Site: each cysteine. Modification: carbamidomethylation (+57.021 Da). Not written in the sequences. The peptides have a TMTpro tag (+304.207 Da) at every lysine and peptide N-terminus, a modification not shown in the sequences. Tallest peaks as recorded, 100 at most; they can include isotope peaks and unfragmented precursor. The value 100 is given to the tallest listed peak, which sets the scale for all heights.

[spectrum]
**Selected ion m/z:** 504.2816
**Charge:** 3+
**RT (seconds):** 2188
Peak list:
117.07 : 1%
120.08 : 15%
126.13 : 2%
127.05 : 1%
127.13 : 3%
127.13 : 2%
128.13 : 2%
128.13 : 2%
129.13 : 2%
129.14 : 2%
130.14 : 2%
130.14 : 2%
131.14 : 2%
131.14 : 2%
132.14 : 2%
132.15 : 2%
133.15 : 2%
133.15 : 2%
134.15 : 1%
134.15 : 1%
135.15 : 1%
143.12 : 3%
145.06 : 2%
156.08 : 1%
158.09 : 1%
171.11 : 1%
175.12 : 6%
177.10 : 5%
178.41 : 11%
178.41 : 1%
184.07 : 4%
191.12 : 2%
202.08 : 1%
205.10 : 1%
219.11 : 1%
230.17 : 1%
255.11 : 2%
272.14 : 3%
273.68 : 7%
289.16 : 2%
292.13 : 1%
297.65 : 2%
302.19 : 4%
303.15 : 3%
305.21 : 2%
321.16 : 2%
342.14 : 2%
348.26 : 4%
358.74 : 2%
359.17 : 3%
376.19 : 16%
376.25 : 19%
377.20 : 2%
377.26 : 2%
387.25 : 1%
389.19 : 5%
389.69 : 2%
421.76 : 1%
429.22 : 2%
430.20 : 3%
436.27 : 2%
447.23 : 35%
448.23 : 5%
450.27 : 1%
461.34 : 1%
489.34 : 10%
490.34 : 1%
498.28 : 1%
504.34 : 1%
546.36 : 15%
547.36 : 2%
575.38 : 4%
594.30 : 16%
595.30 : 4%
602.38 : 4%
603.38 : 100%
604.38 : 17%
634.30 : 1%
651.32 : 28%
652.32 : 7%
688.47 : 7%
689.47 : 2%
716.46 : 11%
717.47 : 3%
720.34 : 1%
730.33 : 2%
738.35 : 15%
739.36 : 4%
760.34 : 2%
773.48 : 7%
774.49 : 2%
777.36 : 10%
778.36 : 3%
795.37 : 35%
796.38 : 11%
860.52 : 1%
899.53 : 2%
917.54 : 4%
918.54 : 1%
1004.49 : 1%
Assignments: 175.12 y1 +R | 289.16 y2 +N | 376.19 y3 +S | 447.23 y4 +A | 594.30 y5 +F | 297.65 y5(2+) | 651.32 y6 +G | 738.35 y7 +S | 795.37 y8 +G | 376.25 b1 +A | 489.34 b2 +L | 546.36 b3 +G | 603.38 b4 +G | 716.46 b5 +L | 773.48 b6 +G | 860.52 b7 +S | 917.54 b8 +G | 158.09 y1-17 | 272.14 y2-17 | 359.17 y3-17 | 429.22 y4-18 | 430.20 y4-17 | 634.30 y6-17 | 720.34 y7-18 | 777.36 y8-18 | 389.19 y8-18(2+) | 1004.49 y11-18 | 899.53 b8-18 | 348.26 a1 | 461.34 a2 | 575.38 a4 | 688.47 a5 | 498.28 precursor-18(3+) | 117.07 int. GS-28 | 127.05 int. GS-18 | 143.12 int. LG-28 | 145.06 int. GS | 171.11 int. LG | 177.10 int. GF-28 | 184.07 int. SN-18 | 191.12 int. FA-28 | 202.08 int. SN | 205.10 int. GF | 219.11 int. FA | 292.13 int. SGF | 120.08 immonium F | 305.21 whole tag | 126.13 reporter ion | 127.13 reporter ion | 127.13 reporter ion | 128.13 reporter ion | 128.13 reporter ion | 129.13 reporter ion | 129.14 reporter ion | 130.14 reporter ion | 130.14 reporter ion | 131.14 reporter ion | 131.14 reporter ion | 132.14 reporter ion | 132.15 reporter ion | 133.15 reporter ion | 133.15 reporter ion | 134.15 reporter ion | 134.15 reporter ion | 135.15 reporter ion | 377.20 y3 M+1 | 377.26 b1 M+1 | 389.69 y8-18(2+) M+1 | 448.23 y4 M+1 | 490.34 b2 M+1 | 547.36 b3 M+1 | 595.30 y5 M+1 | 604.38 b4 M+1 | 652.32 y6 M+1 | 689.47 a5 M+1 | 717.47 b5 M+1 | 739.36 y7 M+1 | 774.49 b6 M+1 | 778.36 y8-18 M+1 | 796.38 y8 M+1 | 918.54 b8 M+1
Rank 1: ALGGLGSGFASNR (confidence 99%)
Modifications: only the fixed ones | Monoisotopic mass: 1509.8224 Da | Explained intensity: 91% | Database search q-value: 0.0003 | Source protein: Multifunctional protein CAD (CAD, P27708) | Residues: 559-571 | Specificity: one end was not made by the enzyme | Order taken from the database: none

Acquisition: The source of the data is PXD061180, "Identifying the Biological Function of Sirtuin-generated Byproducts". Derived from Homo sapiens. The sample: strain: HCT116; material: cell lysate; extract: soluble fraction after 48-58 °C heat gradient; multiplexed treatments: water control, O-acetyl-ADP-ribose, ADP-ribose, nicotinamide, NAD, AMP (1 mM each). Peptides were produced with trypsin as the protease. Run on Orbitrap Fusion Lumos, fragmented with HCD.